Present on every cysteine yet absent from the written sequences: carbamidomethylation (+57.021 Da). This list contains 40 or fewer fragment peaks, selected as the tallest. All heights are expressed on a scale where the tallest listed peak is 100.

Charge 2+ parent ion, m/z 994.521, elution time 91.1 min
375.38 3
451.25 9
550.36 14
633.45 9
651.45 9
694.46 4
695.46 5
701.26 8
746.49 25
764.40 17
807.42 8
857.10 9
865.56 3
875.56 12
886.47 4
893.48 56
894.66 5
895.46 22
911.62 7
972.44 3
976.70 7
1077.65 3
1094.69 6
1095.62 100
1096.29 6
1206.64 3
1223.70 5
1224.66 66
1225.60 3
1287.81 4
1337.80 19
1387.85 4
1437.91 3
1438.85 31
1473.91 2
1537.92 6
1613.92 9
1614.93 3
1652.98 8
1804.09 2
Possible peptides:
  VVHDVTIEPSPIWMQAR(+10) [99%]
Monoisotopic mass: 1987.0225 Da
Intensity explained: 85%
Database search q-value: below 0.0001
Order not shown by the fragments: P9-S10, P11-I12, M14-A16
Peak annotations: 451.25 (b4), 550.36 (b5), 633.45 (b6-18), 651.45 (b6), 701.26 (y5), 746.49 (b7-18), 764.40 (b7), 865.56 (a8), 875.56 (b8-18), 886.47 (y15-18(2+)), 893.48 (b8 or y7-18), 895.46 (y15(2+)), 911.62 (y7), 972.44 (b9-18), 1095.62 (y9), 1206.64 (y10-18), 1224.66 (y10), 1225.60 (y10 13C), 1287.81 (b12), 1337.80 (y11), 1438.85 (y12), 1473.91 (b13), 1537.92 (y13), 1652.98 (y14), 1804.09 (b16)

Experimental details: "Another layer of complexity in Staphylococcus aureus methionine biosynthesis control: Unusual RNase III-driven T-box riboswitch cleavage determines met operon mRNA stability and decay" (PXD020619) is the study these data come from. Sample from Staphylococcus aureus subsp. aureus str. Newman. The sample was digested using trypsin. Precursor fragmentation: CID. Fragments were measured at unit resolution, so match them within 0.5 m/z.